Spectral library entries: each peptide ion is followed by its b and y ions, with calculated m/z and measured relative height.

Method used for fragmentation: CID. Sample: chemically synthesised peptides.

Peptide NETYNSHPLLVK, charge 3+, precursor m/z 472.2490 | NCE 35
147.113 | 1 <y1>
180.136 | 1 <y3(2+)>
244.093 | 11 <b2>
246.181 | 1 <y2>
285.205 | 1 <y5(2+)>
345.140 | 2 <b3>
353.734 | 1 <y6(2+)>
359.265 | 1 <y3>
397.250 | 2 <y7(2+)>
423.672 | 1 <b7(2+)>
454.272 | 4 <y8(2+)>
472.199 | 1 <b8(2+)>
472.349 | 1 <y4>
508.204 | 1 <b4>
535.803 | 22 <y9(2+)>
569.402 | 2 <y5>
585.283 | 1 <b10(2+)>
586.327 | 100 <y10(2+)>
622.247 | 1 <b5>
634.817 | 1 <b11(2+)>
650.848 | 7 <y11(2+)>
706.461 | 1 <y6>
709.279 | 1 <b6>
793.493 | 1 <y7>
907.536 | 1 <y8>
943.390 | 1 <b8>
1056.474 | 1 <b9>
1070.599 | 1 <y9>
1169.559 | 1 <b10>

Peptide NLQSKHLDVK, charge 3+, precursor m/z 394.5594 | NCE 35
147.113 | 4 <y1>
181.108 | 1 <y3(2+)>
228.134 | 13 <b2>
237.650 | 1 <y4(2+)>
246.181 | 54 <y2>
286.164 | 1 <b5(2+)>
306.179 | 2 <y5(2+)>
354.693 | 3 <b6(2+)>
361.208 | 3 <y3>
370.227 | 2 <y6(2+)>
411.235 | 3 <b7(2+)>
413.743 | 4 <y7(2+)>
443.225 | 2 <b4>
468.749 | 100 <b8(2+)>
474.292 | 4 <y4>
477.772 | 21 <y8(2+)>
534.314 | 12 <y9(2+)>
571.320 | 1 <b5>
611.351 | 2 <y5>
739.446 | 1 <y6>
826.478 | 1 <y7>

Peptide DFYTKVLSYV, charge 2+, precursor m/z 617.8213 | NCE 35
263.103 | 7 <b2>
281.150 | 7 <y2>
328.158 | 1 <b5(2+)>
354.718 | 1 <y6(2+)>
368.182 | 15 <y3>
426.166 | 5 <b3>
434.234 | 1 <b7(2+)>
477.750 | 1 <b8(2+)>
481.266 | 4 <y4>
486.774 | 5 <y8(2+)>
527.214 | 7 <b4>
559.282 | 100 <b9(2+)>
560.308 | 52 <y9(2+)>
580.334 | 5 <y5>
655.309 | 3 <b5>
708.429 | 6 <y6>
754.377 | 4 <b6>
809.477 | 14 <y7>
867.461 | 43 <b7>
954.493 | 13 <b8>
972.540 | 23 <y8>
1117.556 | 8 <b9>
1119.609 | 1 <y9>

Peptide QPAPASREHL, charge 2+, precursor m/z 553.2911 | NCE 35
226.119 | 14 <b2>
269.161 | 23 <y2>
297.156 | 23 <b3>
405.217 | 75 <y7(2+)>
440.735 | 100 <y8(2+)>
465.246 | 37 <b5>
489.262 | 60 <y9(2+)>
641.337 | 11 <y5>
712.374 | 5 <y6>
809.426 | 62 <y7>
837.421 | 3 <b8>
880.464 | 38 <y8>
977.516 | 15 <y9>

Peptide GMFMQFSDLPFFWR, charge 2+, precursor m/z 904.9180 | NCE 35
336.138 | 1 <b3>
361.198 | 9 <y2>
467.178 | 3 <b4>
508.267 | 14 <y3>
595.237 | 6 <b5>
655.335 | 7 <y4>
671.833 | 16 <y10(2+)>
742.305 | 11 <b6>
752.388 | 48 <y5>
810.887 | 12 <y12(2+)>
829.337 | 18 <b7>
865.472 | 9 <y6>
876.407 | 100 <y13(2+)>
980.499 | 10 <y7>
1057.448 | 19 <b9>
1067.531 | 19 <y8>
1154.501 | 12 <b10>
1214.599 | 14 <y9>
1301.569 | 3 <b11>
1342.658 | 7 <y10>
1473.698 | 1 <y11>

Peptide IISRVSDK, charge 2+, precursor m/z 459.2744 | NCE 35
147.113 | 8 <y1>
227.175 | 12 <b2>
262.140 | 5 <y2>
285.192 | 1 <b5(2+)>
314.207 | 2 <b3>
346.190 | 6 <y6(2+)>
349.172 | 5 <y3>
386.222 | 2 <b7(2+)>
402.732 | 22 <y7(2+)>
448.240 | 4 <y4>
470.309 | 5 <b4>
569.377 | 6 <b5>
604.341 | 2 <y5>
656.409 | 11 <b6>
691.373 | 100 <y6>
771.436 | 58 <b7>
804.457 | 12 <y7>

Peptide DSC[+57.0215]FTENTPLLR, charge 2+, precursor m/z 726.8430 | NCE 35
288.203 | 5 <y2>
357.219 | 1 <y6(2+)>
363.097 | 9 <b3>
401.287 | 3 <y3>
472.264 | 1 <y8(2+)>
498.340 | 100 <y4>
510.165 | 9 <b4>
545.798 | 2 <y9(2+)>
599.388 | 28 <y5>
611.213 | 14 <b5>
625.814 | 38 <y10(2+)>
669.330 | 6 <y11(2+)>
713.430 | 28 <y6>
740.256 | 11 <b6>
842.473 | 29 <y7>
854.299 | 11 <b7>
943.521 | 48 <y8>
955.346 | 52 <b8>
1052.399 | 1 <b9>
1090.589 | 22 <y9>
1165.483 | 6 <b10>
1250.620 | 1 <y10>
1278.567 | 26 <b11>

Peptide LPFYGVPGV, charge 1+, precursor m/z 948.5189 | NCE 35
272.160 | 1 <y3>
358.213 | 1 <b3>
371.229 | 1 <y4>
428.250 | 1 <y5>
521.276 | 2 <b4>
578.297 | 3 <b5>
591.314 | 2 <y6>
677.366 | 100 <b6>
738.382 | 1 <y7>
774.419 | 2 <b7>
831.440 | 3 <b8>
835.435 | 1 <y8>

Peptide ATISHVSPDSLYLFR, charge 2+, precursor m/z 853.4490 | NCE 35
286.176 | 1 <b3>
322.187 | 1 <y2>
373.208 | 1 <b4>
397.214 | 1 <b8(2+)>
435.271 | 2 <y3>
454.727 | 1 <b9(2+)>
457.243 | 1 <y7(2+)>
510.267 | 8 <b5>
549.285 | 1 <y9(2+)>
554.785 | 1 <b11(2+)>
598.335 | 3 <y4>
609.336 | 29 <b6>
636.317 | 1 <b12(2+)>
667.349 | 13 <y11(2+)>
692.859 | 1 <b13(2+)>
696.367 | 12 <b7>
710.865 | 13 <y12(2+)>
711.419 | 13 <y5>
767.407 | 6 <y13(2+)>
793.420 | 1 <b8>
798.451 | 16 <y6>
817.930 | 2 <y14(2+)>
908.447 | 6 <b9>
913.478 | 2 <y7>
995.479 | 1 <b10>
1010.531 | 39 <y8>
1097.563 | 100 <y9>
1108.563 | 2 <b11>
1196.631 | 33 <y10>
1271.627 | 2 <b12>
1333.690 | 6 <y11>
1384.711 | 2 <b13>
1420.722 | 3 <y12>
1531.779 | 2 <b14>
1533.806 | 1 <y13>

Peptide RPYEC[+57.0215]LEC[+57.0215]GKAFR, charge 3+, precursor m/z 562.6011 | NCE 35
175.119 | 9 <y1>
197.116 | 1 <y3(2+)>
209.116 | 1 <b3(2+)>
254.161 | 13 <b2>
261.163 | 5 <y4(2+)>
289.674 | 8 <y5(2+)>
322.187 | 18 <y2>
353.652 | 12 <b5(2+)>
369.689 | 82 <y6(2+)>
393.224 | 59 <y3>
410.195 | 15 <b6(2+)>
417.224 | 12 <b3>
434.211 | 12 <y7(2+)>
474.716 | 26 <b7(2+)>
490.753 | 10 <y8(2+)>
521.319 | 27 <y4>
546.267 | 49 <b4>
554.731 | 18 <b8(2+)>
570.768 | 10 <y9(2+)>
578.341 | 72 <y5>
583.242 | 3 <b9(2+)>
635.289 | 8 <y10(2+)>
647.289 | 10 <b10(2+)>
682.808 | 13 <b11(2+)>
706.298 | 57 <b5>
716.821 | 7 <y11(2+)>
738.372 | 100 <y6>
756.342 | 10 <b12(2+)>
765.347 | 54 <y12(2+)>
819.382 | 44 <b6>
867.414 | 42 <y7>
948.424 | 61 <b7>
980.498 | 4 <y8>
1108.455 | 7 <b8>
1140.529 | 2 <y9>
1165.476 | 8 <b9>
1269.571 | 1 <y10>
1293.571 | 1 <b10>
1432.635 | 1 <y11>

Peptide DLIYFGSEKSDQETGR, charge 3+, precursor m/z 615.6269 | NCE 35
175.119 | 1 <y1>
229.118 | 12 <b2>
232.140 | 1 <y2>
295.648 | 1 <y5(2+)>
333.188 | 2 <y3>
342.202 | 13 <b3>
353.162 | 1 <y6(2+)>
396.678 | 1 <y7(2+)>
460.725 | 2 <y8(2+)>
462.231 | 2 <y4>
505.266 | 6 <b4>
525.247 | 2 <y9(2+)>
527.266 | 1 <b9(2+)>
568.763 | 4 <y10(2+)>
590.289 | 3 <y5>
597.273 | 18 <y11(2+)>
628.296 | 1 <b11(2+)>
652.334 | 6 <b5>
670.807 | 24 <y12(2+)>
692.325 | 2 <b12(2+)>
705.316 | 1 <y6>
709.356 | 1 <b6>
752.339 | 100 <y13(2+)>
756.846 | 2 <b13(2+)>
792.348 | 3 <y7>
796.388 | 1 <b7>
807.370 | 1 <b14(2+)>
808.881 | 65 <y14(2+)>
835.881 | 1 <b15(2+)>
865.423 | 1 <y15(2+)>
920.443 | 1 <y8>
925.430 | 1 <b8>
1049.486 | 1 <y9>
1053.525 | 1 <b9>
1136.518 | 1 <y10>
1140.557 | 1 <b10>
1255.584 | 1 <b11>

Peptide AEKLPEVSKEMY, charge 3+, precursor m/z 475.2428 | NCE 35
165.095 | 11 <b3(2+)>
182.081 | 39 <y1>
201.087 | 14 <b2>
221.637 | 1 <b4(2+)>
270.163 | 3 <b5(2+)>
313.122 | 2 <y2>
329.149 | 14 <y5(2+)>
329.182 | 14 <b3>
334.684 | 36 <b6(2+)>
378.683 | 25 <y6(2+)>
384.219 | 40 <b7(2+)>
427.735 | 6 <b8(2+)>
442.164 | 13 <y3>
442.266 | 13 <b4>
443.205 | 3 <y7(2+)>
491.731 | 12 <y8(2+)>
491.782 | 12 <b9(2+)>
539.319 | 3 <b5>
548.273 | 6 <y9(2+)>
556.303 | 9 <b10(2+)>
570.259 | 10 <y4>
612.321 | 45 <y10(2+)>
621.824 | 100 <b11(2+)>
657.291 | 80 <y5>
668.361 | 51 <b6>
676.842 | 17 <y11(2+)>
756.360 | 26 <y6>
767.430 | 18 <b7>
854.462 | 1 <b8>
885.402 | 1 <y7>
982.455 | 1 <y8>
982.557 | 1 <b9>
1095.539 | 1 <y9>
1111.599 | 1 <b10>

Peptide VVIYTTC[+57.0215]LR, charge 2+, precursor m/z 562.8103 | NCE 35
175.119 | 3 <y1>
199.144 | 29 <b2>
275.144 | 1 <y4(2+)>
288.203 | 7 <y2>
312.228 | 23 <b3>
407.200 | 1 <y6(2+)>
448.234 | 14 <y3>
463.742 | 55 <y7(2+)>
475.292 | 16 <b4>
513.276 | 4 <y8(2+)>
549.281 | 26 <y4>
576.339 | 7 <b5>
650.329 | 47 <y5>
677.387 | 4 <b6>
813.392 | 80 <y6>
837.417 | 5 <b7>
926.476 | 100 <y7>
950.502 | 7 <b8>
1025.545 | 2 <y8>